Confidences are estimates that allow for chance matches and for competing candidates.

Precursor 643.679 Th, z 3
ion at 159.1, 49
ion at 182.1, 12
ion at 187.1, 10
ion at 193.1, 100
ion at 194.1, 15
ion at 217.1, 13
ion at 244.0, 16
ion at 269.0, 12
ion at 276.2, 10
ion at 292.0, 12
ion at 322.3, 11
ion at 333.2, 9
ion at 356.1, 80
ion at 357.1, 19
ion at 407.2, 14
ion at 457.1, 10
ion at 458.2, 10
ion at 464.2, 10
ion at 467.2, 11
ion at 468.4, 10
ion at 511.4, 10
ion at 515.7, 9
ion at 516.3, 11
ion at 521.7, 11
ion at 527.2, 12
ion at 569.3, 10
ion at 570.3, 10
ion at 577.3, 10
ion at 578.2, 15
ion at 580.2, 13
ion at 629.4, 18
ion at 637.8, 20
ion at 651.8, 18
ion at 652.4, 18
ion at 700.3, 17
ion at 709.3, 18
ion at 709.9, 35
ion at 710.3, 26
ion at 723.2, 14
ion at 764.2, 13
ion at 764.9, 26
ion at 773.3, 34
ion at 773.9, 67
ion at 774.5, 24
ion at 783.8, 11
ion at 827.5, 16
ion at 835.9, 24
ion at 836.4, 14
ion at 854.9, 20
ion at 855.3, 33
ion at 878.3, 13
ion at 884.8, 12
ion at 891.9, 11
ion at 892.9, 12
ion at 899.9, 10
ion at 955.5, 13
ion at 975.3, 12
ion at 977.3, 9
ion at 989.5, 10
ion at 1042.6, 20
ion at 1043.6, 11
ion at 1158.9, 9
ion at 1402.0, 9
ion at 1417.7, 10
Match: [+57.0215]-YYKDFLSQGVRPSALK (very likely)
Theoretical neutral mass: 1928.0156 Da; Cleavages seen: 11 of 15; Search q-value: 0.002; Residues whose order the peaks leave open: V10-A14
Annotation: 193.1 a1, 356.1 a2, 516.3 y14+++, 521.7 y10++, 578.2 y11++, 580.2 b9++, 637.8 precursor-H2O+++, 651.8 y12++, 709.9 y13++, 773.3 y14++, 827.5 y8, 835.9 b14++, 855.3 y15++, 891.9 b15++, 955.5 y9, 1042.6 y10, 1043.6 y10 isotope, 1417.7 y13

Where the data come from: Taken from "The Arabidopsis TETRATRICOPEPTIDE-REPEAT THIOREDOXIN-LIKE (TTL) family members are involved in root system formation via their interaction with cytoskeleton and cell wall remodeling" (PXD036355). The specimen is from Arabidopsis thaliana. Experimental condition: material: seedlings (2-week-old); extract: anti-GFP immunoprecipitate. Proteins were proteolysed with trypsin. The mass spectrometer used for acquisition was Orbitrap Fusion. Expect fragment mass errors of up to 0.5 m/z.